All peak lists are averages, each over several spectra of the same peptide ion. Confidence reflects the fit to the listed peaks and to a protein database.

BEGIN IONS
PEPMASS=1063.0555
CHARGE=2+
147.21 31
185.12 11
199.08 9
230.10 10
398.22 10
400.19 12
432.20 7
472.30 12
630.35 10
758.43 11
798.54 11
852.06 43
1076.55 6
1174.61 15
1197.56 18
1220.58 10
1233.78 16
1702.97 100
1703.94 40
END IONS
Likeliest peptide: HADVPGSNNGTGLFQTIVGLK
Estimated probability: 90%
Modifications: none | Chemical formula: C93H149N27O30 | Matched intensity: 71% | Bond coverage: 6 of 20 | Order taken from the database: H1-V4, P5-N9, G10-L13, T16-L20
Fragment annotation: {"y1": 147.21, "y4-H2O": 398.22, "y6": 630.35, "y7": 758.43, "y17++": 852.06, "b13": 1220.58, "y12": 1233.78, "y17": 1702.97, "y17 13C": 1703.94}

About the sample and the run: The sample was obtained from Zea mays. Acquired with HCD fragmentation. Low-resolution MS/MS; allow 0.5 m/z on fragment masses.